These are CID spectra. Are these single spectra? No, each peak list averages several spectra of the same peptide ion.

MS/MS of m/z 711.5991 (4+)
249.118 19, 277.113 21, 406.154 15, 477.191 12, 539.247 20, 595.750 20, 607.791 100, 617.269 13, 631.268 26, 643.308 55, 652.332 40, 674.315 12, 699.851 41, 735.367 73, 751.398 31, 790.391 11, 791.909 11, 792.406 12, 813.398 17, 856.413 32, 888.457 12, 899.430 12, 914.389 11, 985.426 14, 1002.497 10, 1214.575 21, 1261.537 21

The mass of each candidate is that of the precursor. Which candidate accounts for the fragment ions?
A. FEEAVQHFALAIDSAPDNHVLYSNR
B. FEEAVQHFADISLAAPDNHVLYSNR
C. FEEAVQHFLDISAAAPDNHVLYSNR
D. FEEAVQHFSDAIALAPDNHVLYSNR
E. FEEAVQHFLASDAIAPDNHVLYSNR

The answer is D, FEEAVQHFSDAIALAPDNHVLYSNR. Matched b and y ions per candidate: 14 for A, 15 for B, 14 for C, 20 for D and 16 for E.

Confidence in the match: 0.99
Assigned peaks: 607.791 y10^2+, 735.367 y13^2+, 643.308 y11^2+, 699.851 y12^2+, 652.332 y5, 856.413 y23^3+, 751.398 y6, 631.268 b11^2+, 1261.537 b11, 277.113 b2, 1214.575 y10, 595.750 b10^2+, 539.247 y4, 249.118 a2, 813.398 y22^3+, 406.154 b3, 477.191 b4, 899.430 y24^3+, 792.406 y14^2+ 13C, 888.457 y7, 791.909 y14^2+, 1002.497 y8